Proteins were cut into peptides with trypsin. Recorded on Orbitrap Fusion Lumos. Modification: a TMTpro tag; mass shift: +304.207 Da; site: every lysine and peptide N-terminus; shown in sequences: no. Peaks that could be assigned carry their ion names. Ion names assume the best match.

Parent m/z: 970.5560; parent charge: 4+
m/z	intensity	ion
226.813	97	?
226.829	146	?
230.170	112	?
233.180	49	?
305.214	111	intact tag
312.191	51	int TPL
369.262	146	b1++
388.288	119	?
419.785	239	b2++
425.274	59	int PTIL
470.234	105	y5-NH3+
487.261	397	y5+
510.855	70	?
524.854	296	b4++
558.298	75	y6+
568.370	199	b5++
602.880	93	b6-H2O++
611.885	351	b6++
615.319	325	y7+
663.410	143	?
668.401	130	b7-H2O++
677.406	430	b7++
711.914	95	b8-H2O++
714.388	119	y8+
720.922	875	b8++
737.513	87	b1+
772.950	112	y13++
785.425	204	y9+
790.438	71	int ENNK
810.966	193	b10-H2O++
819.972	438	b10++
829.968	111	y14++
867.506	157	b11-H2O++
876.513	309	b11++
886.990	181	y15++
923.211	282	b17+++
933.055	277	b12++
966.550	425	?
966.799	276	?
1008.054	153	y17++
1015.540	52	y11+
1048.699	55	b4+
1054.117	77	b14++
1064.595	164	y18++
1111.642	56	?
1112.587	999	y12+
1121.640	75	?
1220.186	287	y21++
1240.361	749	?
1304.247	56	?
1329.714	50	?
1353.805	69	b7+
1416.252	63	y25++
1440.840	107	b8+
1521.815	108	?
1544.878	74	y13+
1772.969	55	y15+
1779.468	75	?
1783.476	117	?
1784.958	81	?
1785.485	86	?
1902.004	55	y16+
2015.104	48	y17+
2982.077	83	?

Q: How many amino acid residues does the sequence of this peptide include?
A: Residues: 29.

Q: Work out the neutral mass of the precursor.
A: 3878.195 Da, i.e. (m/z − 1.00728) × 4.

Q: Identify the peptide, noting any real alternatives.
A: KTPLSSMSPTILLENNKPVMAVGAPGGTR, firm, 99%

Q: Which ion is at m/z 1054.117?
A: That's b14++ at m/z 1054.117, in other words the first 14 residues (KTPLSSMSPTILLE), charge 2+.

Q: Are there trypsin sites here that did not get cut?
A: 1: after K1.